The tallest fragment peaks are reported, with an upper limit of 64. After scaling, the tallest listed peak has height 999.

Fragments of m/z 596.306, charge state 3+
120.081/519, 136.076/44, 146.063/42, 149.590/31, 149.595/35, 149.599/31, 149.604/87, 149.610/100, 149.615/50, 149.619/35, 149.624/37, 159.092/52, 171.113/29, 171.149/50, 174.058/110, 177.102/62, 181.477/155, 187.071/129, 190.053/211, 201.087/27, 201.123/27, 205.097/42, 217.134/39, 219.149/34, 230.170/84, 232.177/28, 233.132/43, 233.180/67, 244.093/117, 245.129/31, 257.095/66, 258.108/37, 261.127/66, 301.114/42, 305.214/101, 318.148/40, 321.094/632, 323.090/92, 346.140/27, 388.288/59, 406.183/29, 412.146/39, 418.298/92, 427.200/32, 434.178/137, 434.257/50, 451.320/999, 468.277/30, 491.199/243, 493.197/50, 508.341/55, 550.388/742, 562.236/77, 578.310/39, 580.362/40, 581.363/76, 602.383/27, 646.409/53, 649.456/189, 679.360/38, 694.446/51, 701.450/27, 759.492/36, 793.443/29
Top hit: [Acetyl]-M[Oxidation]MLGAEGGEGFVVK[TMTpro]
Match confidence: moderate, 70%
Not ruled out: [Acetyl]-MM[Oxidation]LGAEGGEGFVVK[TMTpro] [very low, 25%]
These differ only in where the modification sits.
From protein: Heterogeneous nuclear ribonucleoprotein H (Hnrnph1, O35737)
Protein's organism: Mus musculus
Peak annotations (top candidate): 120.08 F immonium, 171.11 int. LG, 177.10 int. GF-CO, 187.07 int. EG, 190.05 b1, 201.09 int. AE, 205.10 int. GF, 244.09 int. EGG, 257.10 b2-CH4SO, 258.11 int. GAE, 301.11 int. GGEG, 305.21 whole tag, 321.09 b2, 406.18 a3, 427.20 b4-CH4SO, 434.18 b3, 451.32 y1, 491.20 b4, 550.39 y2, 562.24 b5, 649.46 y3

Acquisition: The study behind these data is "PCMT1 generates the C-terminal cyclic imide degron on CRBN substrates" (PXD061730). Organisms in this study: Homo sapiens and Mus musculus. Sample conditions: run type: fraction series; material: hippocampus; tmt channels: wild type and Crbn knockout mice (4 each); fraction: 4. Peptides were generated by digestion with trypsin. The instrument was Orbitrap Eclipse, and the fragmentation method was HCD.